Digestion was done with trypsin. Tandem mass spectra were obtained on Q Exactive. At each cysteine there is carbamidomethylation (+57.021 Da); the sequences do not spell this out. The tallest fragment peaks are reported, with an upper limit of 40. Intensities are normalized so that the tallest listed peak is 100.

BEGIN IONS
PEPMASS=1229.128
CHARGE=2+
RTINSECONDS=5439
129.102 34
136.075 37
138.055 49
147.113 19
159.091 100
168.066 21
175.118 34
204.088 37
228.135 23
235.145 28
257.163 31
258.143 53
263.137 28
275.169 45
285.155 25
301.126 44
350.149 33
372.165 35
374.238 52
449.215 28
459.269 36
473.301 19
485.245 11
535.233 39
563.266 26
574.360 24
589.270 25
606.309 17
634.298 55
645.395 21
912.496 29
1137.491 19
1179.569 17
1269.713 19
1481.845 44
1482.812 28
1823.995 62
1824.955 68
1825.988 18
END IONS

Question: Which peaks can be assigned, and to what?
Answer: 147.113 -> y1 +K; 275.169 -> y2 +Q; 374.238 -> y3 +V; 473.301 -> y4 +V; 574.360 -> y5 +T; 645.395 -> y6 +A; 1269.713 -> y11; 1823.995 -> y17; 912.496 -> y17^2; 263.137 -> b2 +VY; 449.215 -> b3 +W; 563.266 -> b4 +N; 634.298 -> b5 +A; 129.102 -> y1-H2O; 257.163 -> y2-H2O; 258.143 -> y2-NH3; 235.145 -> a2; 228.135 -> int(VQ); 350.149 -> int(YW); 372.165 -> int(WNA); 535.233 -> int(YWNA); 136.075 -> imm. Y; 159.091 -> imm. W

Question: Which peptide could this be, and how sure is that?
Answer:
#1 VYWNAPSSAPDHVQFLATVVQK, firm, 99%

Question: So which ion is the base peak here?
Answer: The peak at m/z 159.091 belongs to imm. W, i.e. the immonium ion of tryptophan.

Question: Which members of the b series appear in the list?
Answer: b2, b3, b4 and b5.

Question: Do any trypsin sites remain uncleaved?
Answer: Count: 0.

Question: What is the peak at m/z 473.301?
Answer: m/z 473.301 is due to y4, that is, the last 4 residues (VVQK), charge 1+.